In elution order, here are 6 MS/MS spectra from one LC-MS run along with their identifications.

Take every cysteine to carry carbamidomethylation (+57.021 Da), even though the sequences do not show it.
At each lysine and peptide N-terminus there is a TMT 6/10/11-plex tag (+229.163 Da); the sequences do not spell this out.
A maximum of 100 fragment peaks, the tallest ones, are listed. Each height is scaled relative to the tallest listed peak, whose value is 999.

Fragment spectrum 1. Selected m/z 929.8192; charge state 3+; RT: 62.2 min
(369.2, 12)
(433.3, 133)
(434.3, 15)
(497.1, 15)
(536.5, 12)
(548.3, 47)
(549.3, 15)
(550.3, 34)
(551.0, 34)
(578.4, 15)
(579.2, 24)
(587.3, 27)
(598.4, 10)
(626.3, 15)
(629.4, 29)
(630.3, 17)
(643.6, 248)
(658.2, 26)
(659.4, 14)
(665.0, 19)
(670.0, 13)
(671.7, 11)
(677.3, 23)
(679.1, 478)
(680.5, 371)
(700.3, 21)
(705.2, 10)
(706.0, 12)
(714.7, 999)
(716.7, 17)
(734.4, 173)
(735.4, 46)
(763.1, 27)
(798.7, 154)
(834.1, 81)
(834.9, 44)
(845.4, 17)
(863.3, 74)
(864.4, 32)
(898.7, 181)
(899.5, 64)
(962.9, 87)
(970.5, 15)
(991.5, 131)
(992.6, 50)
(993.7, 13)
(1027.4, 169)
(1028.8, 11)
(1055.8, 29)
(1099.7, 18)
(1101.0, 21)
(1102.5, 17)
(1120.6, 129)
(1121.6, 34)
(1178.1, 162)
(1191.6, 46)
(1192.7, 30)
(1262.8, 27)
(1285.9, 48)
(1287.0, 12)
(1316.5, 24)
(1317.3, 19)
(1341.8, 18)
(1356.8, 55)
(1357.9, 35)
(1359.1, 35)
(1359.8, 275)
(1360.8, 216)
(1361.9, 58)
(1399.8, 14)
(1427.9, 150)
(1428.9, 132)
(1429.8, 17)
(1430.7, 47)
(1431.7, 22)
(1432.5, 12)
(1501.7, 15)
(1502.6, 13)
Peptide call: KAPSGAEGEAAPAAEGAEGEDGK at M+1
Match confidence: very strong
From protein: Small nuclear ribonucleoprotein Sm D1 (PAPYR_10527, A0ABQ8UAQ5) | Protein positions: 116-138
Fragment annotation: 433.3: y2, 434.3: y2 isotope, 548.3: y3, 549.3: y3 isotope, 550.3: b7^2, 643.6: b9^2, 677.3: y4, 679.1: b10^2, 680.5: y12^2, 714.7: b11^2, 734.4: y5, 735.4: y5 isotope, 763.1: b12^2, 798.7: b13^2, 834.1: b14^2, 898.7: b15^2, 962.9: b17^2, 991.5: y8, 992.6: y8 isotope, 1027.4: b18^2, 1055.8: b19^2, 1120.6: y9, 1121.6: y9 isotope, 1191.6: y10, 1192.7: y10 isotope, 1262.8: y11, 1356.8: b10, 1357.9: b10 isotope, 1359.8: y12, 1360.8: y12 isotope, 1427.9: b11, 1428.9: b11 isotope, 1430.7: y13, 1431.7: y13 isotope

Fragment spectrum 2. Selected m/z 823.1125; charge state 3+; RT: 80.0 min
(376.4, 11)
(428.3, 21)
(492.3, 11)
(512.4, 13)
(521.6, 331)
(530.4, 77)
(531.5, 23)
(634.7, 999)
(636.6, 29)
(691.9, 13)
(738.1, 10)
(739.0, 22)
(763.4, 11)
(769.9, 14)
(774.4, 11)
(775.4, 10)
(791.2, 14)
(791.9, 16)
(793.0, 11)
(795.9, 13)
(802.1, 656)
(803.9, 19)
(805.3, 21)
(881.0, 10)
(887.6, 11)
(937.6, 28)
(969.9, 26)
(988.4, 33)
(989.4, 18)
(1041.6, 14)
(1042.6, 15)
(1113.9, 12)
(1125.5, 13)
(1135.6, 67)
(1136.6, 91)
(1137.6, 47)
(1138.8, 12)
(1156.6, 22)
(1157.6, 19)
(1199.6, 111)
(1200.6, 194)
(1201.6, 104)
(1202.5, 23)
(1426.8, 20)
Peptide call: M(ox)DLTTNYDPEPGKPGK at M+1
Match confidence: very strong
From protein: Narbonolide/10-deoxymethynolide synthase PikA1 (PAPYR_8948, A0ABQ8U9J5) | Protein positions: 9320-9335
Fragment annotation: 521.6: y6^2, 530.4: y3, 531.5: y3 isotope, 634.7: y8^2, 988.4: y14^2, 1199.6: b8

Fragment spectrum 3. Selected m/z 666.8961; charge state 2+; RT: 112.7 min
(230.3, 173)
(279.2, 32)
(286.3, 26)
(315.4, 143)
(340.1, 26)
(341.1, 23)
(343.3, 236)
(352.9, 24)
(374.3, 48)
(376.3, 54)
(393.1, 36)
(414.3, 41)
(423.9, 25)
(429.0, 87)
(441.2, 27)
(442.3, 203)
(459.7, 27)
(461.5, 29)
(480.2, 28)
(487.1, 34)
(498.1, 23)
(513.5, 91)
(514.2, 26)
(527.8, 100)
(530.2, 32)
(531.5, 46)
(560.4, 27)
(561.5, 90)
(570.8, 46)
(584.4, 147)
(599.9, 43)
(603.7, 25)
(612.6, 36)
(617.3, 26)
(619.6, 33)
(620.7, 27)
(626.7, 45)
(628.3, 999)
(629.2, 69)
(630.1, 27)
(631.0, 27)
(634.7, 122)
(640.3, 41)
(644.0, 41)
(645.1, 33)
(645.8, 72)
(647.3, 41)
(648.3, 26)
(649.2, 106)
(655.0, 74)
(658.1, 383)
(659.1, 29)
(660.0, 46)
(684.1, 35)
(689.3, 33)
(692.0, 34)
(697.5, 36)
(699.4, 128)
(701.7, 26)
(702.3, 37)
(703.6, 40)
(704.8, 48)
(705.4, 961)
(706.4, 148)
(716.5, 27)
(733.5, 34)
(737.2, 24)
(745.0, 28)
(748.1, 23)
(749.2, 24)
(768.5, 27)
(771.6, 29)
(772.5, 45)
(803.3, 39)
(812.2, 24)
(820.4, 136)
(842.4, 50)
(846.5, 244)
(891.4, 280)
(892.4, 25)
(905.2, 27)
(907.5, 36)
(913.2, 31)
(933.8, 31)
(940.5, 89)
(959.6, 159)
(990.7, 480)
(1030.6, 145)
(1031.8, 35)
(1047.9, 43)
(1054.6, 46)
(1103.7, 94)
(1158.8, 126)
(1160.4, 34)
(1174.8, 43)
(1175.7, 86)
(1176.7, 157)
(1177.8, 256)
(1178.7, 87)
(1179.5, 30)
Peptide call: LVAN(deam)AFLAQR
Match confidence: very strong
Fragment annotation: 315.4: a1, 343.3: b1, 374.3: y3, 414.3: a2, 442.3: b2, 513.5: b3, 628.3: b4, 629.2: b4 isotope, 658.1: precursor-18^2, 699.4: b5, 705.4: y6, 706.4: y6 isotope, 820.4: y7, 846.5: b6, 891.4: y8, 892.4: y8 isotope, 959.6: b7, 990.7: y9, 1030.6: b8, 1158.8: b9

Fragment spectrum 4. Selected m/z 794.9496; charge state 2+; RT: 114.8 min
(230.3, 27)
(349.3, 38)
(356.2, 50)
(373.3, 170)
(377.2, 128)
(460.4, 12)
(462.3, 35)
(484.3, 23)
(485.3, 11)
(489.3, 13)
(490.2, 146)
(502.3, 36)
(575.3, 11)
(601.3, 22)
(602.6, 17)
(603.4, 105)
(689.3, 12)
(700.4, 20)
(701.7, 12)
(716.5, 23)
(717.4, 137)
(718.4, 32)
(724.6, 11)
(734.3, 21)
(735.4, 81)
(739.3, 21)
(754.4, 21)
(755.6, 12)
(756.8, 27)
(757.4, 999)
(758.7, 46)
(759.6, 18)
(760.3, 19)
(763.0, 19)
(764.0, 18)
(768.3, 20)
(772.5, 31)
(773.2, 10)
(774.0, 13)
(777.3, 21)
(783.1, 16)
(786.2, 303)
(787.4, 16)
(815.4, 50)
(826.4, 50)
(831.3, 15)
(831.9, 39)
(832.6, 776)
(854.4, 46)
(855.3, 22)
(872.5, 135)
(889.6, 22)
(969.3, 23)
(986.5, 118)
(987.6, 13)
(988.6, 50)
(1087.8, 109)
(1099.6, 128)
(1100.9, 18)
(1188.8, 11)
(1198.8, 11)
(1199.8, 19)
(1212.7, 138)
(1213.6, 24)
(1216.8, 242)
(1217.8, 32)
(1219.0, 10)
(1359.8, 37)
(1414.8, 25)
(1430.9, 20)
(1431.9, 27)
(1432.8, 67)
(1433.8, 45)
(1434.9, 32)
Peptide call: FILNN(deam)GVVEPTR
Match confidence: very strong
From protein: Uncharacterized protein (PAPYR_12269, A0ABQ8U244) | Protein positions: 307-318
Fragment annotation: 349.3: a1, 356.2: y3-17, 373.3: y3, 377.2: b1, 462.3: a2, 484.3: y4-18, 490.2: b2, 502.3: y4, 601.3: y5, 603.4: b3, 717.4: b4, 718.4: b4 isotope, 757.4: y7, 786.2: precursor-18^2, 815.4: b5-17, 832.6: b5, 872.5: y8, 889.6: b6, 986.5: y9, 987.6: y9 isotope, 988.6: b7, 1087.8: b8, 1099.6: y10, 1212.7: y11, 1213.6: y11 isotope, 1216.8: b9, 1217.8: b9 isotope, 1414.8: b11

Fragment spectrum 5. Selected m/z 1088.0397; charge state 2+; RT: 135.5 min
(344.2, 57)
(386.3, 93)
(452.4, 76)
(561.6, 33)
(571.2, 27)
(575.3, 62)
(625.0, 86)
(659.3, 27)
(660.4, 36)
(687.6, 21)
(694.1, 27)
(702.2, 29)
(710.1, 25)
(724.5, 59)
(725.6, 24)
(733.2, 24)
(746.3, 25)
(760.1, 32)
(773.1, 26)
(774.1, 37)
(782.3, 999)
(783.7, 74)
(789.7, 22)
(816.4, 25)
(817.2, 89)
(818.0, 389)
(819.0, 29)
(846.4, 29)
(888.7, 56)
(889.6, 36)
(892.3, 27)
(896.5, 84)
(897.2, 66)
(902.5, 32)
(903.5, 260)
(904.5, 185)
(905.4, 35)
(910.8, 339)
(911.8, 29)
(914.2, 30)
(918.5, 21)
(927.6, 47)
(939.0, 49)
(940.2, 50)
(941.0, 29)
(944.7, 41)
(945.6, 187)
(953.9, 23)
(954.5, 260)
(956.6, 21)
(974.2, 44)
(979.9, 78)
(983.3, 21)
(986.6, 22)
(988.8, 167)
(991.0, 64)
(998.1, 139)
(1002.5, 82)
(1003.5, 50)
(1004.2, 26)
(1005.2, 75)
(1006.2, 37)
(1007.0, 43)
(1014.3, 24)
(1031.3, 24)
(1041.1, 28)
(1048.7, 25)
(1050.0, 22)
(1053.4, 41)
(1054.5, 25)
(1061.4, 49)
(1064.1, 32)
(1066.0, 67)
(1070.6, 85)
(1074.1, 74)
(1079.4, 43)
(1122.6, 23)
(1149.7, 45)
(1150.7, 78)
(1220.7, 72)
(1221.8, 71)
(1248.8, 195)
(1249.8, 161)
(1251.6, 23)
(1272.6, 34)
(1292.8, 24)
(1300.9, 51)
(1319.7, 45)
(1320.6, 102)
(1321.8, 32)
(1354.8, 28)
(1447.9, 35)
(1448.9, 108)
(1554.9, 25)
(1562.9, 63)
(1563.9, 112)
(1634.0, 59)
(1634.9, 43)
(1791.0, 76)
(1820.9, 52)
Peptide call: RPGFTDVFVAQDAWSSY
Match confidence: very strong
From protein: Phospholipase B-like (PAPYR_2975, A0ABQ8UNI6) | Protein positions: 224-240
Fragment annotation: 386.3: b1, 625.0: b9^2, 687.6: b4, 782.3: b12^2, 903.5: b6, 904.5: b6 isotope, 910.8: b14^2, 1002.5: b7, 1003.5: b7 isotope, 1149.7: b8, 1220.7: a9, 1248.8: b9, 1249.8: b9 isotope, 1272.6: y11, 1319.7: b10, 1447.9: b11, 1562.9: b12, 1634.0: b13, 1634.9: b13 isotope

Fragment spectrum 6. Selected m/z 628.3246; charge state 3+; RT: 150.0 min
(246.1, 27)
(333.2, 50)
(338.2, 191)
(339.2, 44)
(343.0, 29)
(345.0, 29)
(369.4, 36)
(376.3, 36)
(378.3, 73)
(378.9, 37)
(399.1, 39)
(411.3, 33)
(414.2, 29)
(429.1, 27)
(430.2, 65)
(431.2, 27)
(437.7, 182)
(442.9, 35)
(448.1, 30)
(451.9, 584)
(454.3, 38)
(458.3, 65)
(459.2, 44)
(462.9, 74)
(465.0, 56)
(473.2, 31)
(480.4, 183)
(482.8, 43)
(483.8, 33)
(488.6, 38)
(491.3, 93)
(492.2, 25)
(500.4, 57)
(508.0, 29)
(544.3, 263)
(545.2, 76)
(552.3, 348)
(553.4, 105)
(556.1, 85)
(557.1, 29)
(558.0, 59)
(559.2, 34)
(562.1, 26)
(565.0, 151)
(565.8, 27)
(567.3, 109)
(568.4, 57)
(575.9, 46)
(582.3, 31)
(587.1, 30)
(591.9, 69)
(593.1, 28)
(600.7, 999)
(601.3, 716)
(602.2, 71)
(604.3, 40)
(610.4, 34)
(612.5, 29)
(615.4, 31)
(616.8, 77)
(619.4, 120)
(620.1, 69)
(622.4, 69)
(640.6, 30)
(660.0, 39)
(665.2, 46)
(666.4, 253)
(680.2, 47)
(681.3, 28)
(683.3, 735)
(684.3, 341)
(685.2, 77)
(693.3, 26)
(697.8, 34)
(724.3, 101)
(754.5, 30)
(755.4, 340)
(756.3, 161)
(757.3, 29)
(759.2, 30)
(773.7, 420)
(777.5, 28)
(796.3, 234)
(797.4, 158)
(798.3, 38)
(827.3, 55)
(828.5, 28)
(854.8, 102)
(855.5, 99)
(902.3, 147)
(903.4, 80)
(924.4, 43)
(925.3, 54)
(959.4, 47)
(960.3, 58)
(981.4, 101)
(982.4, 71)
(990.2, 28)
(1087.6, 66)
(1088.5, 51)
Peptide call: DLPEAFGQLMN(deam)VYR
Match confidence: very strong
From protein: Pyruvate, phosphate dikinase (PPDK, A0SNX6) | Protein positions: 291-304
Fragment annotation: 338.2: y2, 430.2: a2, 451.9: b6^2, 458.3: b2, 480.4: b7^2, 491.3: y8^2, 544.3: b8^2, 552.3: y4, 553.4: y4 isotope, 565.0: y9^2, 600.7: b9^2 or y10^2, 666.4: b10^2 or b4-18, 683.3: y5, 724.3: b11^2, 755.4: b5, 756.3: b5 isotope, 773.7: b12^2, 796.3: y6, 854.8: b13^2, 902.3: b6, 903.4: b6 isotope, 924.4: y7, 981.4: y8, 982.4: y8 isotope

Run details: The material is from Paratrimastix pyriformis. Differential centrifugation fractions (9 pellets plus cytosol); SP3 trypsin digestion; TMT10plex labelling; pooled and high-pH reversed-phase fractionated into 8 fractions; nanoLC on 50 cm EASY-Spray column, Orbitrap Fusion SPS-MS3. Sample details: material: cells; tmt channels: differential centrifugation subcellular fractions (LOPIT). Peptides were produced with trypsin as the protease. MS/MS on Orbitrap Fusion, fragmentation by CID. Fragments were measured at unit resolution, so match them within 0.5 m/z.